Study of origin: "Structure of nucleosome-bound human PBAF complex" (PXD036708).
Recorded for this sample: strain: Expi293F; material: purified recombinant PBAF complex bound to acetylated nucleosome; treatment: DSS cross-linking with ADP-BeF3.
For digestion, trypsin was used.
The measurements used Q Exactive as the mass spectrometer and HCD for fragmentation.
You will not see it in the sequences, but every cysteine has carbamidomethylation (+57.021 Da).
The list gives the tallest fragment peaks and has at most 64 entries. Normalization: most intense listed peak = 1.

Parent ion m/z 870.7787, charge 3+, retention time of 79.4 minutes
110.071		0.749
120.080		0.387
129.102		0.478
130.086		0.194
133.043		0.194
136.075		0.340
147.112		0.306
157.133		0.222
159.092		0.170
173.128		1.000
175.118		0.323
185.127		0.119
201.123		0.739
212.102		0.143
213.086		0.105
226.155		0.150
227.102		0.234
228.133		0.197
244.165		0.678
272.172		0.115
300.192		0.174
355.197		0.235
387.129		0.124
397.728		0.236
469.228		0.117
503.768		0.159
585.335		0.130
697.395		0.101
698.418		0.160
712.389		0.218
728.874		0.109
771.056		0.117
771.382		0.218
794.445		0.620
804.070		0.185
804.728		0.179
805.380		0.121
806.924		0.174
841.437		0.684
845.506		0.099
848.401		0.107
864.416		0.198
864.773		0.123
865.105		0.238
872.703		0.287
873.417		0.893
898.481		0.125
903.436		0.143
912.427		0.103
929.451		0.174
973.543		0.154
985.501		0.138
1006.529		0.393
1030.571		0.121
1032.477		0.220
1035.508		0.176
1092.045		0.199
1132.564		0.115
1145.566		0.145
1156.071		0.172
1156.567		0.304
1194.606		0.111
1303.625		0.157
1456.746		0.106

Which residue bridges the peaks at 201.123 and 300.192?
The step is 99.069; valine (V) has residue mass 99.068 and matches it.

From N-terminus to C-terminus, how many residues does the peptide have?
Its length is 22 residues.

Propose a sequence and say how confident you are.
SLVQNNCLS(-18.01)RPNIFLCPEIEPK - very likely, 90%

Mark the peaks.
120.08: immonium F, 129.10: y1-H2O, 130.09: y1-NH3, 133.04: immonium C(cam), 147.11: y1, 173.13: a2, 201.12: b2, 226.16: y2-H2O, 244.17: y2, 300.19: b3, 355.20: y3-H2O, 387.13: internal CPE, 469.23: internal PEIE, 585.34: internal PNIFL, 712.39: y6, 728.87: y12++, 804.07: y20+++, 806.92: y13++, 841.44: y14++, 864.77: prec-H2O+++, 865.11: prec-NH3+++, 912.43: b8-NH3, 929.45: b8, 985.50: y8, 1092.05: y18++, 1132.56: y9, 1156.07: y19++, 1156.57: y19++ iso1, 1456.75: y12